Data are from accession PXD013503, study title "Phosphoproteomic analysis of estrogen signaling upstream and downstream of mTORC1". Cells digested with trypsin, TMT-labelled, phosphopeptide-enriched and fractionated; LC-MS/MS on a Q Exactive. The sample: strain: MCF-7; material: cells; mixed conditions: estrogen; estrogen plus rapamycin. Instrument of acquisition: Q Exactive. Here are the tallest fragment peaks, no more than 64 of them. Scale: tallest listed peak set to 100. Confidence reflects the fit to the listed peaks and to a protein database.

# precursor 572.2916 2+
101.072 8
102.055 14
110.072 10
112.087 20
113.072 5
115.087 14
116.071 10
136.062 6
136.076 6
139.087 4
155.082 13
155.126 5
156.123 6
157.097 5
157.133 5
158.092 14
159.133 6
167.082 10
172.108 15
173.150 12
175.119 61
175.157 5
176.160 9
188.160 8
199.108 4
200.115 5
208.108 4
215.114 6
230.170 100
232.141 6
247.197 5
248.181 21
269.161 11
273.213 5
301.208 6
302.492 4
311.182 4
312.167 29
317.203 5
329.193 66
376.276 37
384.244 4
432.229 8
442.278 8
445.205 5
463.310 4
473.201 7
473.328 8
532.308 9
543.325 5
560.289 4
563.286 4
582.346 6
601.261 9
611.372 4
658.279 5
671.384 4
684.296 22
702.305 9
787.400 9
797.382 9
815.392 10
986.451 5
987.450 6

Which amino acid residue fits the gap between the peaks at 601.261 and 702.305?
Gap 101.044: threonine (T), residue mass 101.048.

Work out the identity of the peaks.
imm. Q 101.072, imm. R-17 112.087, imm. Y 136.076, y1-17 158.092, y1 175.119, y2-17 215.114, tag ion 230.170, y2 232.141, y3-18 311.182, y3-17 312.167, y3 329.193, y4 442.278, a1 445.205, b1 473.201, y5 543.325, precursor-18(2+) 563.286, b2 601.261, y6 671.384, b3-18 684.296, b3 702.305, a4 787.400, b4-18 797.382, b4 815.392

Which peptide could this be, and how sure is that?
[TMT6plex]-Y[Phospho]QTLPGR
Estimated confidence: very strong, 99%

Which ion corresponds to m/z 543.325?
m/z 543.325 corresponds to y5, i.e. the last 5 residues (TLPGR), charge 1+.

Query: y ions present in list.
y1, y2, y3, y4, y5 and y6.

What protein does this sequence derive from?
Pleckstrin homology domain-containing family A member 7 (PLEKHA7, Q6IQ23), residues 1011 to 1017.